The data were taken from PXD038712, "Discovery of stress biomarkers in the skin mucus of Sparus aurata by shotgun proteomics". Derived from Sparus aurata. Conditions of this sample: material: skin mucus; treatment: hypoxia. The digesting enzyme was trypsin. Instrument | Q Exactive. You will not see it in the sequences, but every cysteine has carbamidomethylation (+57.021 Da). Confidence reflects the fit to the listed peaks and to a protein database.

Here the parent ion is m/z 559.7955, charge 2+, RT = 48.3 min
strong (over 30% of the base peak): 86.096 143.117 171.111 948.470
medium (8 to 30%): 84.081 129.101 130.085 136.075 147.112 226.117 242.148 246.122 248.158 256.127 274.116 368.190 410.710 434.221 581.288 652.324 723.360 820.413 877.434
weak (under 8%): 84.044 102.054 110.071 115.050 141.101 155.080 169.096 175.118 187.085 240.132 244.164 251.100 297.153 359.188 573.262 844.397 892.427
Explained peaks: 84.044 immonium E-H2O, 84.081 immonium K-NH3, 86.096 immonium L/I, 102.054 immonium E, 129.101 y1-H2O, 130.085 y1-NH3, 143.117 a2, 147.112 y1, 171.111 b2, 242.148 b3, 248.158 y2, 410.710 y8^2, 820.413 y8, 877.434 y9, 948.470 y10
Best match: GLAGESGNKGTK
How sure: highly likely
Alternatives: none found
Molecular formula: C45H79N15O18
Mass error: +3.3 ppm
Matched intensity: 65%
Source protein: Collagen alpha-2(VI) chain (COL6A2, A0A671YLN8)
Protein positions: 444-455
Species: Sparus aurata
Measured neutral mass: 1117.576 Da
Order not fixed by the main ion series: G1-L2, E5-G10